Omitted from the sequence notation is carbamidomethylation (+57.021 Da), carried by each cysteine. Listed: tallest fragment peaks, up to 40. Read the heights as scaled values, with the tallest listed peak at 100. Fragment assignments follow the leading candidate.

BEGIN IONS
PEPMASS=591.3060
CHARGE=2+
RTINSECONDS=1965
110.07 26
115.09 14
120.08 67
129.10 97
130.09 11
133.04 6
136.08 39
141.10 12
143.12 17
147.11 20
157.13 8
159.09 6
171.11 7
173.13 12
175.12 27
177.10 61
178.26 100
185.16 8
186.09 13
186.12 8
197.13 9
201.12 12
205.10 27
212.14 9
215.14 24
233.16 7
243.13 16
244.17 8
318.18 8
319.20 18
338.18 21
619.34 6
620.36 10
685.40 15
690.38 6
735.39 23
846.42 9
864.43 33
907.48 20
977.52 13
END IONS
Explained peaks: y1 at 147.11 | y3 at 319.20 | y6 at 620.36 | y7 at 735.39 | y8 at 864.43 | y9 at 977.52 | b2 at 205.10 | b3 at 318.18 | y1-H2O at 129.10 | y1-NH3 at 130.09 | y2-NH3 at 201.12 | y8-H2O at 846.42 | a2 at 177.10 | immonium F at 120.08
Peptide: GFIEDSTLTAK [confident]
Elemental formula: C52H84N12O19; Matched intensity: 48%; Measured neutral mass: 1180.597 Da; Residues whose order the peaks leave open: G1-F2, S6-L8, T9-A10

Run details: Protease used: trypsin. MS/MS on Orbitrap Fusion Lumos, fragmentation by HCD.